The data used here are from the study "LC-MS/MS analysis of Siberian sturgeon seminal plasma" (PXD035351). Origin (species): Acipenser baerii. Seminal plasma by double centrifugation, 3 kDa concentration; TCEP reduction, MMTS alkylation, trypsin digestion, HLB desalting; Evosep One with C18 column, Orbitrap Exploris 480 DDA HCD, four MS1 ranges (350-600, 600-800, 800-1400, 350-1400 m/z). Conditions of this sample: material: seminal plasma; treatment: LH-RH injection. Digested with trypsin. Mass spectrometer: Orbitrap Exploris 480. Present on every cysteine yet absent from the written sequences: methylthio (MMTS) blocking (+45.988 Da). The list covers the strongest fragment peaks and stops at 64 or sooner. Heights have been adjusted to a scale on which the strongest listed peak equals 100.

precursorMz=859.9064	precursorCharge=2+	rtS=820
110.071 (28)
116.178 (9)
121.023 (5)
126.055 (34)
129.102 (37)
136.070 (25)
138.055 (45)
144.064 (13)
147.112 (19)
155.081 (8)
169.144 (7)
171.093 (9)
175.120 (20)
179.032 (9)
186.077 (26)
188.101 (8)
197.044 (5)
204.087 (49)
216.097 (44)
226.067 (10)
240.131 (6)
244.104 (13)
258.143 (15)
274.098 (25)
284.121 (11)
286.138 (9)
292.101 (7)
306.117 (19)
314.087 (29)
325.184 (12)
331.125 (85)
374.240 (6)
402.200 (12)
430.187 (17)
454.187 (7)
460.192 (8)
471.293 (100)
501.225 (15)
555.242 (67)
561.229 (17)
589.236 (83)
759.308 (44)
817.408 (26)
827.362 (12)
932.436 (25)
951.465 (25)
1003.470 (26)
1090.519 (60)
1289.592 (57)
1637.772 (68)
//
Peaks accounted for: 147.112 y1, 374.240 y3, 471.293 y4, 817.408 y7, 932.436 y8, 1003.470 y9, 1090.519 y10, 1289.592 y12, 216.097 b2, 331.125 b3, 430.187 b4, 501.225 b5, 129.102 y1-H2O, 258.143 y2-NH3, 188.101 a2, 286.138 DVA internal, 325.184 QPV internal
Candidate: SQDVAQSADSMQPVQK
P(correct): 0.99
Elemental formula: C69H115N21O28S; Theoretical neutral mass: 1717.7941 Da; Error: +2.4 ppm; Backbone bonds with an ion: 11 of 15; From protein: Otoancorin (EOD39_5377, A0A444UEA7); Protein positions: 371-386; Observed mass: 1717.798 Da; Order taken from the database: S1-Q2, S10-Q12, V14-Q15